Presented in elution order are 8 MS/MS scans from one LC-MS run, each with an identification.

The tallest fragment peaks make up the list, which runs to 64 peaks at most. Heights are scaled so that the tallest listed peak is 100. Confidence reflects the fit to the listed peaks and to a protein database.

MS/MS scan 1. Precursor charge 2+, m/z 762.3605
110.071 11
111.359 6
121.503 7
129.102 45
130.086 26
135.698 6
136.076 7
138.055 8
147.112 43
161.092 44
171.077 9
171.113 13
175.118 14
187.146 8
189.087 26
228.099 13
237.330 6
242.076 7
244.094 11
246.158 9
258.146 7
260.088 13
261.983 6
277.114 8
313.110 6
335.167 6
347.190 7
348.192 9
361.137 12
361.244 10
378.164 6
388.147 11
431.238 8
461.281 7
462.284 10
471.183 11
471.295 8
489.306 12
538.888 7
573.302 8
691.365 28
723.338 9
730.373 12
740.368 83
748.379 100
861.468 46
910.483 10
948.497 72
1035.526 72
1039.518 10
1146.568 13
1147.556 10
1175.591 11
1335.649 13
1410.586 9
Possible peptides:
* TSGDQSSLGSDQTIK, confident
Modified residues: none; Molecular formula: C60H102N18O28; Theoretical neutral mass: 1522.7111 Da; Precursor mass error: -3.0 ppm; Intensity explained: 70%; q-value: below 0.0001
What each peak is:
110.071 11 unknown
111.359 6 unknown
121.503 7 unknown
129.102 45 y1-18
130.086 26 y1-17
135.698 6 unknown
136.076 7 unknown
138.055 8 unknown
147.112 43 y1
161.092 44 a2
171.077 9 b2-18
171.113 13 int(LG)
175.118 14 unknown
187.146 8 unknown
189.087 26 b2
228.099 13 b3-18
237.330 6 unknown
242.076 7 int(SGD-18)
244.094 11 int(DQ)
246.158 9 unknown
258.146 7 int(SLG)
260.088 13 int(SGD)
261.983 6 unknown
277.114 8 unknown
313.110 6 unknown
335.167 6 unknown
347.190 7 unknown
348.192 9 unknown
361.137 12 b4
361.244 10 y3
378.164 6 unknown
388.147 11 int(SGDQ)
431.238 8 y8^2
461.281 7 unknown
462.284 10 unknown
471.183 11 b5-18
471.295 8 y4-18
489.306 12 y4
538.888 7 unknown
573.302 8 y11-18^2
691.365 28 y6
723.338 9 unknown
730.373 12 y7-18
740.368 83 unknown
748.379 100 y7
861.468 46 y8
910.483 10 unknown
948.497 72 y9
1035.526 72 y10
1039.518 10 unknown
1146.568 13 y11-17
1147.556 10 unknown
1175.591 11 unknown
1335.649 13 y13
1410.586 9 unknown

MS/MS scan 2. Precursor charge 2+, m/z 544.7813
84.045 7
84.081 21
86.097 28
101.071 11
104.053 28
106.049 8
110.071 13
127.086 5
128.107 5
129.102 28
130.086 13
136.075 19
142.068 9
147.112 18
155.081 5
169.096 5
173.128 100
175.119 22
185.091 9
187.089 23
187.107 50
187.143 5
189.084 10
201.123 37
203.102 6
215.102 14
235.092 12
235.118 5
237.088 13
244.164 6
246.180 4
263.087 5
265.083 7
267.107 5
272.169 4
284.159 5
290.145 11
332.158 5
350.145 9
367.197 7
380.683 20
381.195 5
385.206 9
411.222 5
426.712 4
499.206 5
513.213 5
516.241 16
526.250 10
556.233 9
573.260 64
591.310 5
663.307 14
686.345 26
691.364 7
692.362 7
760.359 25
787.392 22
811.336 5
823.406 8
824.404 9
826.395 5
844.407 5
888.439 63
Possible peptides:
* TVTTIGPEDR, confident
Modified residues: none; Molecular formula: C45H77N13O18; Theoretical neutral mass: 1087.5510 Da; Precursor mass error: -2.7 ppm; Intensity explained: 47%; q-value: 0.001; Organism: Mytilus edulis
What each peak is:
84.045 7 E-18 immonium
84.081 21 unknown
86.097 28 L/I immonium
101.071 11 unknown
104.053 28 unknown
106.049 8 unknown
110.071 13 unknown
127.086 5 int(GP-28)
128.107 5 unknown
129.102 28 unknown
130.086 13 unknown
136.075 19 unknown
142.068 9 unknown
147.112 18 unknown
155.081 5 int(GP)
169.096 5 unknown
173.128 100 a2
175.119 22 y1
185.091 9 int(TT-18)
187.089 23 unknown
187.107 50 unknown
187.143 5 unknown
189.084 10 unknown
201.123 37 b2
203.102 6 int(TT)
215.102 14 unknown
235.092 12 unknown
235.118 5 unknown
237.088 13 unknown
244.164 6 unknown
246.180 4 unknown
263.087 5 unknown
265.083 7 unknown
267.107 5 unknown
272.169 4 unknown
284.159 5 b3-18
290.145 11 y2
332.158 5 unknown
350.145 9 unknown
367.197 7 unknown
380.683 20 unknown
381.195 5 unknown
385.206 9 b4-18
411.222 5 unknown
426.712 4 unknown
499.206 5 unknown
513.213 5 unknown
516.241 16 y4
526.250 10 unknown
556.233 9 y5-17
573.260 64 y5
591.310 5 unknown
663.307 14 unknown
686.345 26 y6
691.364 7 unknown
692.362 7 unknown
760.359 25 unknown
787.392 22 y7
811.336 5 unknown
823.406 8 unknown
824.404 9 unknown
826.395 5 unknown
844.407 5 unknown
888.439 63 y8
Looks chimeric with: DVDPHDYTK, 2+, precursor 545.25. Ions: 147.112 y1, 215.102 b2, 411.222 y3, 526.250 y4, 663.307 y5, 760.359 y6

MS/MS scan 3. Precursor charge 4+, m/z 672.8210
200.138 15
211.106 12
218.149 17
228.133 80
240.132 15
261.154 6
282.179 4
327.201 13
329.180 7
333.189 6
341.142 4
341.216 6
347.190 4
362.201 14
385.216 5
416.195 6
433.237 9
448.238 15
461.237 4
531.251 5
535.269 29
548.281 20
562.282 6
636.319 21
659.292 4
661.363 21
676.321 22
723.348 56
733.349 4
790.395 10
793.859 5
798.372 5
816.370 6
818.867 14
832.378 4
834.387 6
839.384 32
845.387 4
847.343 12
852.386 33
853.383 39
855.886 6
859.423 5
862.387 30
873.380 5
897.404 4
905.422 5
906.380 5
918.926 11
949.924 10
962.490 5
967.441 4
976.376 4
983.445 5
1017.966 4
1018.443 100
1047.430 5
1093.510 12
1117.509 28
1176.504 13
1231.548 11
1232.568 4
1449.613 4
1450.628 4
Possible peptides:
* KQQYLESTDEREESIESTSTEAK, confident
Modified residues: none; Molecular formula: C110H178N30O48; Theoretical neutral mass: 2687.2410 Da; Precursor mass error: +5.2 ppm; Intensity explained: 59%; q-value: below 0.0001; Organism: Mytilus edulis
What each peak is:
200.138 15 y2-18
211.106 12 unknown
218.149 17 y2
228.133 80 unknown
240.132 15 b2-17
261.154 6 unknown
282.179 4 unknown
327.201 13 unknown
329.180 7 y3-18
333.189 6 unknown
341.142 4 unknown
341.216 6 unknown
347.190 4 y3
362.201 14 unknown
385.216 5 b3
416.195 6 unknown
433.237 9 unknown
448.238 15 y4
461.237 4 unknown
531.251 5 b4-17
535.269 29 y5
548.281 20 b4
562.282 6 unknown
636.319 21 y6
659.292 4 unknown
661.363 21 b5
676.321 22 unknown
723.348 56 y7
733.349 4 unknown
790.395 10 b6
793.859 5 unknown
798.372 5 y14^2
816.370 6 unknown
818.867 14 b13^2
832.378 4 unknown
834.387 6 y8-18
839.384 32 unknown
845.387 4 unknown
847.343 12 unknown
852.386 33 y8
853.383 39 b14-18^2
855.886 6 y15^2
859.423 5 b7-18
862.387 30 b14^2
873.380 5 unknown
897.404 4 y16-18^2
905.422 5 unknown
906.380 5 unknown
918.926 11 b15^2
949.924 10 y17^2
962.490 5 unknown
967.441 4 unknown
976.376 4 unknown
983.445 5 b16^2
1017.966 4 b17-18^2
1018.443 100 b17-17^2
1047.430 5 unknown
1093.510 12 b9
1117.509 28 unknown
1176.504 13 unknown
1231.548 11 unknown
1232.568 4 unknown
1449.613 4 unknown
1450.628 4 unknown

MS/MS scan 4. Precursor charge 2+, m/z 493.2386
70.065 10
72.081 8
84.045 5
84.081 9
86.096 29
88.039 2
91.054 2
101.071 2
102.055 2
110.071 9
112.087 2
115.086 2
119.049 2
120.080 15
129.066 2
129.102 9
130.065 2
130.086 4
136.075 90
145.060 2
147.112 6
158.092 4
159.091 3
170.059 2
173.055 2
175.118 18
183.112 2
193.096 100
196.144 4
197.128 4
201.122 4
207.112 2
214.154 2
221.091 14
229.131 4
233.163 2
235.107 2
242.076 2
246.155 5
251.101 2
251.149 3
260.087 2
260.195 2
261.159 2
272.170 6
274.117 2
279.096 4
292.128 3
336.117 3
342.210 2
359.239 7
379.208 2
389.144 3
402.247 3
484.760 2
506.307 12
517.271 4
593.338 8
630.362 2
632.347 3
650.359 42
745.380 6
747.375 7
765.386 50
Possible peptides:
* GYDGSFLAR, confident
Modified residues: none; Molecular formula: C44H64N12O14; Theoretical neutral mass: 984.4665 Da; Precursor mass error: -3.9 ppm; Intensity explained: 78%; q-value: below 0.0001; Organism: Mytilus edulis
What each peak is:
70.065 10 unknown
72.081 8 unknown
84.045 5 unknown
84.081 9 unknown
86.096 29 L/I immonium
88.039 2 D immonium
91.054 2 unknown
101.071 2 unknown
102.055 2 unknown
110.071 9 unknown
112.087 2 R-17 immonium
115.086 2 unknown
119.049 2 unknown
120.080 15 F immonium
129.066 2 unknown
129.102 9 unknown
130.065 2 unknown
130.086 4 unknown
136.075 90 Y immonium
145.060 2 int(GS)
147.112 6 unknown
158.092 4 y1-17
159.091 3 unknown
170.059 2 unknown
173.055 2 int(DG)
175.118 18 y1
183.112 2 unknown
193.096 100 a2
196.144 4 unknown
197.128 4 unknown
201.122 4 unknown
207.112 2 int(SF-28)
214.154 2 unknown
221.091 14 b2
229.131 4 y2-17
233.163 2 int(FL-28)
235.107 2 int(SF)
242.076 2 int(DGS-18)
246.155 5 y2
251.101 2 int(YD-28)
251.149 3 unknown
260.087 2 int(DGS)
260.195 2 unknown
261.159 2 int(FL)
272.170 6 unknown
274.117 2 int(GSF-18)
279.096 4 int(YD)
292.128 3 int(GSF)
336.117 3 b3
342.210 2 y3-17
359.239 7 y3
379.208 2 unknown
389.144 3 unknown
402.247 3 unknown
484.760 2 unknown
506.307 12 y4
517.271 4 unknown
593.338 8 y5
630.362 2 unknown
632.347 3 y6-18
650.359 42 y6
745.380 6 unknown
747.375 7 y7-18
765.386 50 y7

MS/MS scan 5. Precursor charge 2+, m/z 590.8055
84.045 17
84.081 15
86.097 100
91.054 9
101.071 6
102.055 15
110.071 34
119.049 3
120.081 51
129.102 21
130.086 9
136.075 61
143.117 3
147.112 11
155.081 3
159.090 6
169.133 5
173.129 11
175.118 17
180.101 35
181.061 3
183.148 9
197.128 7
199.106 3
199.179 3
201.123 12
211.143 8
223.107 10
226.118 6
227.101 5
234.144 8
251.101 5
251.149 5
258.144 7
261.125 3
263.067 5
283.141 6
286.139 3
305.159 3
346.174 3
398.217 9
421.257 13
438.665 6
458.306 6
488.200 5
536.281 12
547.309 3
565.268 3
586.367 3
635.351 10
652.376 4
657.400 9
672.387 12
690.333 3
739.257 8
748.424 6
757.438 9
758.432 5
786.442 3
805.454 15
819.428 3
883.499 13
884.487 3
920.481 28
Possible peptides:
* LM(+15.99)DGLVDVFR, confident
Modified residues: oxidation on M2; Molecular formula: C52H85N13O16S; Theoretical neutral mass: 1179.5958 Da; Precursor mass error: +0.6 ppm; Intensity explained: 36%; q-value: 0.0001
What each peak is:
84.045 17 unknown
84.081 15 unknown
86.097 100 L/I immonium
91.054 9 unknown
101.071 6 unknown
102.055 15 unknown
110.071 34 unknown
119.049 3 unknown
120.081 51 F immonium
129.102 21 unknown
130.086 9 unknown
136.075 61 unknown
143.117 3 unknown
147.112 11 unknown
155.081 3 unknown
159.090 6 unknown
169.133 5 unknown
173.129 11 unknown
175.118 17 y1
180.101 35 unknown
181.061 3 unknown
183.148 9 unknown
197.128 7 b2-64
199.106 3 unknown
199.179 3 unknown
201.123 12 unknown
211.143 8 unknown
223.107 10 unknown
226.118 6 unknown
227.101 5 unknown
234.144 8 unknown
251.101 5 unknown
251.149 5 unknown
258.144 7 unknown
261.125 3 b2
263.067 5 unknown
283.141 6 unknown
286.139 3 int(DGL)
305.159 3 y2-17
346.174 3 unknown
398.217 9 unknown
421.257 13 y3
438.665 6 unknown
458.306 6 unknown
488.200 5 unknown
536.281 12 y4
547.309 3 unknown
565.268 3 unknown
586.367 3 unknown
635.351 10 y5
652.376 4 unknown
657.400 9 unknown
672.387 12 unknown
690.333 3 unknown
739.257 8 unknown
748.424 6 unknown
757.438 9 unknown
758.432 5 unknown
786.442 3 unknown
805.454 15 y7
819.428 3 unknown
883.499 13 unknown
884.487 3 unknown
920.481 28 y8

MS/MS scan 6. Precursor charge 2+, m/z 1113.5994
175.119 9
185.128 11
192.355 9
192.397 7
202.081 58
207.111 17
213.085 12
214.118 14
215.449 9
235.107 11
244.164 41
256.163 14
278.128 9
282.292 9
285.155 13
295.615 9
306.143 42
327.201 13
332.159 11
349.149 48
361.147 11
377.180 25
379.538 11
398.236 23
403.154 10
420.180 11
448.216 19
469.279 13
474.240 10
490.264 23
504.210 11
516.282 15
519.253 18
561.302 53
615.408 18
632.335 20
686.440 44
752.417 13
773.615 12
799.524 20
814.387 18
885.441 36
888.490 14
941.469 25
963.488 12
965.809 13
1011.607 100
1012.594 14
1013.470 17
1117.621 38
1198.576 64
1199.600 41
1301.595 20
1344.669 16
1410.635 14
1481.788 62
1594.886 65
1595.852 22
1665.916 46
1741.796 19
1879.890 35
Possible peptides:
* AYAAALALNQNNPDLALEILK, probable
Modified residues: none; Molecular formula: C100H164N26O31; Theoretical neutral mass: 2225.2056 Da; Precursor mass error: -9.6 ppm; Intensity explained: 47%; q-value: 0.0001
What each peak is:
175.119 9 unknown
185.128 11 int(AL)
192.355 9 unknown
192.397 7 unknown
202.081 58 unknown
207.111 17 a2
213.085 12 int(PD)
214.118 14 int(AAA)
215.449 9 unknown
235.107 11 b2
244.164 41 unknown
256.163 14 int(AAL)
278.128 9 unknown
282.292 9 unknown
285.155 13 unknown
295.615 9 unknown
306.143 42 b3
327.201 13 int(AAAL)
332.159 11 unknown
349.149 48 unknown
361.147 11 unknown
377.180 25 b4
379.538 11 unknown
398.236 23 unknown
403.154 10 unknown
420.180 11 unknown
448.216 19 b5
469.279 13 unknown
474.240 10 unknown
490.264 23 unknown
504.210 11 unknown
516.282 15 unknown
519.253 18 unknown
561.302 53 b6
615.408 18 y5
632.335 20 b7
686.440 44 y6
752.417 13 unknown
773.615 12 unknown
799.524 20 y7
814.387 18 unknown
885.441 36 unknown
888.490 14 unknown
941.469 25 unknown
963.488 12 unknown
965.809 13 unknown
1011.607 100 y9
1012.594 14 unknown
1013.470 17 unknown
1117.621 38 unknown
1198.576 64 b12-17
1199.600 41 unknown
1301.595 20 unknown
1344.669 16 unknown
1410.635 14 unknown
1481.788 62 y13
1594.886 65 y14
1595.852 22 unknown
1665.916 46 y15
1741.796 19 unknown
1879.890 35 unknown

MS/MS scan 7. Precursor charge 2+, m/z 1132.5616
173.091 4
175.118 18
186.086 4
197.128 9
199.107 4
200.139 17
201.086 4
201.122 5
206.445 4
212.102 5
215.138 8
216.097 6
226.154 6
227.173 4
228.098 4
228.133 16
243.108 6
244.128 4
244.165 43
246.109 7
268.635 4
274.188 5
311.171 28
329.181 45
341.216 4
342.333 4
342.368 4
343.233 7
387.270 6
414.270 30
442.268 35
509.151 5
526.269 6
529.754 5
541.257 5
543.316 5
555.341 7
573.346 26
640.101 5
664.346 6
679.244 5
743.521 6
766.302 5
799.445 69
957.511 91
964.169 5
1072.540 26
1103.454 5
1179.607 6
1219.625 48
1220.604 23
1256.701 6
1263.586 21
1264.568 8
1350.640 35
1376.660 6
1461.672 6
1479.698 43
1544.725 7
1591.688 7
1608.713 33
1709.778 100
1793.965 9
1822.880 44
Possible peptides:
* LTNIITEEMFDGTPEWIVR, confident
Modified residues: none; Molecular formula: C102H158N24O32S; Theoretical neutral mass: 2263.1195 Da; Precursor mass error: -4.8 ppm; Intensity explained: 75%; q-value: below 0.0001; Organism: Mytilus edulis
What each peak is:
173.091 4 unknown
175.118 18 y1
186.086 4 unknown
197.128 9 b2-18
199.107 4 int(TP)
200.139 17 int(NI-28)
201.086 4 unknown
201.122 5 unknown
206.445 4 unknown
212.102 5 unknown
215.138 8 b2
216.097 6 int(TN)
226.154 6 unknown
227.173 4 int(II)
228.098 4 unknown
228.133 16 int(NI)
243.108 6 unknown
244.128 4 unknown
244.165 43 unknown
246.109 7 unknown
268.635 4 unknown
274.188 5 y2
311.171 28 b3-18
329.181 45 b3
341.216 4 int(NII)
342.333 4 unknown
342.368 4 unknown
343.233 7 unknown
387.270 6 y3
414.270 30 a4
442.268 35 b4
509.151 5 unknown
526.269 6 unknown
529.754 5 unknown
541.257 5 unknown
543.316 5 unknown
555.341 7 b5
573.346 26 y4
640.101 5 unknown
664.346 6 unknown
679.244 5 unknown
743.521 6 unknown
766.302 5 unknown
799.445 69 y6
957.511 91 y8
964.169 5 unknown
1072.540 26 y9
1103.454 5 unknown
1179.607 6 unknown
1219.625 48 y10
1220.604 23 unknown
1256.701 6 unknown
1263.586 21 unknown
1264.568 8 unknown
1350.640 35 y11
1376.660 6 unknown
1461.672 6 y12-18
1479.698 43 y12
1544.725 7 b14-18
1591.688 7 y13-17
1608.713 33 y13
1709.778 100 y14
1793.965 9 unknown
1822.880 44 y15

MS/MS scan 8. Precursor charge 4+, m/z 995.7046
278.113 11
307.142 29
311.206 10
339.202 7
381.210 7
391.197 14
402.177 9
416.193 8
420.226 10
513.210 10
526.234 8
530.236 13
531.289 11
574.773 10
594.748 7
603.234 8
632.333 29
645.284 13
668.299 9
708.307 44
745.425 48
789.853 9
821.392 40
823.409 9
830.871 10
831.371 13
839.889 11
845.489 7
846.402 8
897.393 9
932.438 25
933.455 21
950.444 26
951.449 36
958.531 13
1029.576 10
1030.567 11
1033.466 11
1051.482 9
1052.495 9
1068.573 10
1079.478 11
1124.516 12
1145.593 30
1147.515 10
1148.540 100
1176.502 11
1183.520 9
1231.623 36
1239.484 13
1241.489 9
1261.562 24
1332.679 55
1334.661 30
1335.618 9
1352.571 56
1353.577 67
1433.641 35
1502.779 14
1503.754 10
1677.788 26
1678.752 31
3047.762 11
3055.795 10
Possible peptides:
* AVTDFFHNM(+15.99)C(+57.02)LPGALTSFYNPFGNNPTEIC(+57.02)QLC(+57.02)K, probable
Modified residues: oxidation on M9, carbamidomethylation on C10, carbamidomethylation on C30 and carbamidomethylation on C33; Molecular formula: C176H259N45O53S4; Theoretical neutral mass: 3978.7838 Da; Precursor mass error: +1.4 ppm; Intensity explained: 47%; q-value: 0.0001; Organism: Mytilus edulis
What each peak is:
278.113 11 unknown
307.142 29 y2
311.206 10 unknown
339.202 7 int(LPGA)
381.210 7 unknown
391.197 14 unknown
402.177 9 int(IC(+57.02)Q)
416.193 8 int(NPFG)
420.226 10 y3
513.210 10 unknown
526.234 8 unknown
530.236 13 int(PFGNN)
531.289 11 unknown
574.773 10 y9^2
594.748 7 unknown
603.234 8 unknown
632.333 29 unknown
645.284 13 unknown
668.299 9 unknown
708.307 44 y5
745.425 48 unknown
789.853 9 unknown
821.392 40 y6
823.409 9 unknown
830.871 10 y14-17^2
831.371 13 y14-17^2 13C
839.889 11 unknown
845.489 7 unknown
846.402 8 unknown
897.393 9 unknown
932.438 25 b8
933.455 21 unknown
950.444 26 y7
951.449 36 unknown
958.531 13 unknown
1029.576 10 unknown
1030.567 11 unknown
1033.466 11 y8-18
1051.482 9 y8
1052.495 9 y8 13C
1068.573 10 unknown
1079.478 11 b9
1124.516 12 unknown
1145.593 30 unknown
1147.515 10 unknown
1148.540 100 y9
1176.502 11 unknown
1183.520 9 unknown
1231.623 36 unknown
1239.484 13 b10
1241.489 9 unknown
1261.562 24 unknown
1332.679 55 unknown
1334.661 30 unknown
1335.618 9 unknown
1352.571 56 b11
1353.577 67 b11 13C
1433.641 35 y12
1502.779 14 unknown
1503.754 10 unknown
1677.788 26 y14
1678.752 31 unknown
3047.762 11 unknown
3055.795 10 unknown

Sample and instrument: Source species: Mytilus edulis. Sample conditions: material: digestive gland mitochondria; extract: phosphoprotein enrichment; treatment: normoxic control. Proteins were subjected to digestion with trypsin. These spectra were measured on Q Exactive.